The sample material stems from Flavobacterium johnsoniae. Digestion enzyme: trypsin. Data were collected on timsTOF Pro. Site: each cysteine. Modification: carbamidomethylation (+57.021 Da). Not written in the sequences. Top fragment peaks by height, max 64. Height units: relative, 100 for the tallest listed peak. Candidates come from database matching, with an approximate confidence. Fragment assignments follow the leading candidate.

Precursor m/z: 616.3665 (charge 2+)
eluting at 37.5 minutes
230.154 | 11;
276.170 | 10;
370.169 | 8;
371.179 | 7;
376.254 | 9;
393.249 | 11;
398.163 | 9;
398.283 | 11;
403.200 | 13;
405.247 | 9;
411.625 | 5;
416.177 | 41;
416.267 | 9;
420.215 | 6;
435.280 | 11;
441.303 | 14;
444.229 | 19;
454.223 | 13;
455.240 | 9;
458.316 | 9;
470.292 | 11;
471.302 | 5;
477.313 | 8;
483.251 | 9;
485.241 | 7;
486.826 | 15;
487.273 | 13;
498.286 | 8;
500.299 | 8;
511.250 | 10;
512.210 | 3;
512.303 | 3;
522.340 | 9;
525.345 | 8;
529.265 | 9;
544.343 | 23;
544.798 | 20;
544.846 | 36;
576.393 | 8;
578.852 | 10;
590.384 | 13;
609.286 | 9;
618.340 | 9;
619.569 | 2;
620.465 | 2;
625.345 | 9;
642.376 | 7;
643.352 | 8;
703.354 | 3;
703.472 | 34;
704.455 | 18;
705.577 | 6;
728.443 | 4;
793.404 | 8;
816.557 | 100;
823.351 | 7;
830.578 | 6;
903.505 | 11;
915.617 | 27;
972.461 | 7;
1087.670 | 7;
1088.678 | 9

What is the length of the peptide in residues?
A total of 12 residues.

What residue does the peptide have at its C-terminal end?
K, that is, lysine.

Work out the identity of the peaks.
376.254: y3+
590.384: y5+
703.472: y6+
816.557: y7+
915.617: y8+
458.316: y8++
486.826: y9++
1087.670: y10+
544.343: y10++
416.177: b5+
529.265: b6+
578.852: y11-H2O++
398.163: b5-H2O+
511.250: b6-H2O+
441.303: internal ILIT
1088.678: y10+ M+1

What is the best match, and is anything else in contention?
GSN[+0.9840]GVILITTKK
Conf.: 99%
Other possibilities: nothing close